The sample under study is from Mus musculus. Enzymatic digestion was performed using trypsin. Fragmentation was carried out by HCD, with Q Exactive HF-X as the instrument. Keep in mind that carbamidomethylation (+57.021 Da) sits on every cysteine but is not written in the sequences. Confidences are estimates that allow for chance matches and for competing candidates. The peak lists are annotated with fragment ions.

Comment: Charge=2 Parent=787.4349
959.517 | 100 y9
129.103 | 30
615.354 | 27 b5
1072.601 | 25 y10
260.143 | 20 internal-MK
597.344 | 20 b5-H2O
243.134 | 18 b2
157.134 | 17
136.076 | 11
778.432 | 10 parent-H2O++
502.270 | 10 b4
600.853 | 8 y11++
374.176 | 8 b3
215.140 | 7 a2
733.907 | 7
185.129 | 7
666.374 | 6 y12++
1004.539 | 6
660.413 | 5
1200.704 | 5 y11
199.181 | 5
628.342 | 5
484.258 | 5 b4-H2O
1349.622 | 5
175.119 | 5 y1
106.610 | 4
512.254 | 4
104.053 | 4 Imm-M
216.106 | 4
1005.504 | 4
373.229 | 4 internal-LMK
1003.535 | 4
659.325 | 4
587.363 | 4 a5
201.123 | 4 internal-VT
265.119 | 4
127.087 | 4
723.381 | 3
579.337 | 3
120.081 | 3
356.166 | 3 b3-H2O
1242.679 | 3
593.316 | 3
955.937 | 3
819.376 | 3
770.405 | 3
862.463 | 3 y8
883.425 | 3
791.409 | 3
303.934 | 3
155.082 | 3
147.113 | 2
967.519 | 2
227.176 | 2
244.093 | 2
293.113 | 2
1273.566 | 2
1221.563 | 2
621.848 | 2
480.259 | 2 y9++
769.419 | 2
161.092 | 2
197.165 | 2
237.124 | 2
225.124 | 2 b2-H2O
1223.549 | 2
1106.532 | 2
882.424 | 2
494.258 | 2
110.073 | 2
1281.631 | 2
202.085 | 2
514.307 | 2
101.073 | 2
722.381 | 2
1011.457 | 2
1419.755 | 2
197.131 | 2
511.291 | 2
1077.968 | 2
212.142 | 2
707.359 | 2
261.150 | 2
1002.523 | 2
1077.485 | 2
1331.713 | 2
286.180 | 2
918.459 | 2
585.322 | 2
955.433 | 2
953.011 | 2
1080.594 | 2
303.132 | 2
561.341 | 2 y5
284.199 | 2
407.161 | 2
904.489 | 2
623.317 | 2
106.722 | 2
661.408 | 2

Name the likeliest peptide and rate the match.
  ELMKLPSDVVTSVR: 0.99
Another precursor seems to contribute: ILGADTSVDLEETGR, charge 2, m/z 788.40; its peaks: 227.176 b2 | 284.199 b3 | 918.459 y8 | 1106.532 y10 | 1221.563 y11 | 1349.622 y13